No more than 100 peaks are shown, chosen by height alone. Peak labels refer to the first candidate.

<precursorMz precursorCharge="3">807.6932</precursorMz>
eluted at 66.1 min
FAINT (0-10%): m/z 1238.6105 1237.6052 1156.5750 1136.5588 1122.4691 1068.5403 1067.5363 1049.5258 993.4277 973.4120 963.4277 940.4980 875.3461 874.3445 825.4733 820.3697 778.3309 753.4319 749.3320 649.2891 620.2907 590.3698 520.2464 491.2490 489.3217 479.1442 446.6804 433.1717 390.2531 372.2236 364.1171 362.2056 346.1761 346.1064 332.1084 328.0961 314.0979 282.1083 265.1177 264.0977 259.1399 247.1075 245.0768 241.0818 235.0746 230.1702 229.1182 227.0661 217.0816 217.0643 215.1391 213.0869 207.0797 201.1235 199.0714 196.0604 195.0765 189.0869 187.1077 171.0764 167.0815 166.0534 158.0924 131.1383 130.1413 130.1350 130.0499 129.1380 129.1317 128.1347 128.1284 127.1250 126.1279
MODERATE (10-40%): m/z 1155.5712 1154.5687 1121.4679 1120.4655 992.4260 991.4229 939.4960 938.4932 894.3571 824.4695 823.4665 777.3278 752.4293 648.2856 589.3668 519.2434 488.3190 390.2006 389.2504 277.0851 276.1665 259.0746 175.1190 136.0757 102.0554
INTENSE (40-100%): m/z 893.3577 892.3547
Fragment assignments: 175.1190 -> y1 +R, 276.1665 -> y2 +T, 389.2504 -> y3 +L, 488.3190 -> y4 +V, 589.3668 -> y5 +T, 752.4293 -> y6 +Y, 823.4665 -> y7 +A, 938.4932 -> y8 +D, 1067.5363 -> y9 +E, 1154.5687 -> y10 +S, 390.2006 -> b1 +[TMT6plex]-C[Carbamidomethyl], 519.2434 -> b2 +E, 648.2856 -> b3 +E, 777.3278 -> b4 +E, 892.3547 -> b5 +D, 991.4229 -> b6 +V, 1120.4655 -> b7 +E, 158.0924 -> y1-NH3, 259.1399 -> y2-NH3, 372.2236 -> y3-NH3, 1049.5258 -> y9-H2O, 1136.5588 -> y10-H2O, 1237.6052 -> y11-CH4SO, 874.3445 -> b5-H2O, 973.4120 -> b6-H2O, 362.2056 -> a1, 491.2490 -> a2, 620.2907 -> a3, 749.3320 -> a4, 963.4277 -> a6, 189.0869 -> int. SE-CO, 199.0714 -> int. SE-H2O, 201.1235 -> int. TV, 207.0797 -> int. M[Oxidation]S-CO, 215.1391 -> int. LT, 217.0643 -> int. M[Oxidation]S-H2O, 217.0816 -> int. SE, 227.0661 -> int. ED-H2O, 229.1182 -> int. VE, 235.0746 -> int. M[Oxidation]S, 245.0768 -> int. ED, 247.1075 -> int. YT-H2O, 259.0746 -> int. EM[Oxidation]-H2O, 265.1177 -> int. YT, 277.0851 -> int. EM[Oxidation], 314.0979 -> int. SED-H2O, 332.1084 -> int. SED, 346.1064 -> int. EM[Oxidation]S-H2O, 364.1171 -> int. EM[Oxidation]S, 479.1442 -> int. M[Oxidation]SED, 102.0554 -> imm E, 136.0757 -> imm Y, 230.1702 -> tag ion, 126.1279 -> tag reporter, 127.1250 -> tag reporter, 128.1284 -> tag reporter, 128.1347 -> tag reporter, 129.1317 -> tag reporter, 129.1380 -> tag reporter, 130.1350 -> tag reporter, 130.1413 -> tag reporter, 131.1383 -> tag reporter, 390.2531 -> y3 isotope, 489.3217 -> y4 isotope, 520.2464 -> b2 isotope, 590.3698 -> y5 isotope, 649.2891 -> b3 isotope, 753.4319 -> y6 isotope, 778.3309 -> b4 isotope, 824.4695 -> y7 isotope, 825.4733 -> y7 2nd isotope, 875.3461 -> b5-H2O isotope, 893.3577 -> b5 isotope, 894.3571 -> b5 2nd isotope, 939.4960 -> y8 isotope, 940.4980 -> y8 2nd isotope, 992.4260 -> b6 isotope, 993.4277 -> b6 2nd isotope, 1068.5403 -> y9 isotope, 1121.4679 -> b7 isotope, 1122.4691 -> b7 2nd isotope, 1155.5712 -> y10 isotope, 1156.5750 -> y10 2nd isotope, 1238.6105 -> y11-CH4SO isotope
Best candidate: [TMT6plex]-C[Carbamidomethyl]EEEDVEM[Oxidation]SEDAYTVLTR
Confidence: very strong, 99%
Alternative assignments: none
Mods: a TMT 6/10/11-plex tag on the N-terminus, carbamidomethylation on C1 and oxidation on M8
Molecular formula: C96[13C]4H158N23[15N]O41S2
Bond coverage: 17 of 17
Protein: RuvB-like 2 (Ruvbl2, Q9WTM5)
Organism: Mus musculus

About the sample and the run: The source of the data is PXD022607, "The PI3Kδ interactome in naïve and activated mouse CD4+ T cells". The sample was obtained from Mus musculus. Recorded for this sample: material: CD4+ T cell blasts; extract: streptavidin affinity purification; mixed: p110δ-AviTag vs control pull-down, unstimulated vs TCR-stimulated. Peptides were generated by digestion with trypsin. The instrument was Q Exactive Plus, and the fragmentation method was HCD.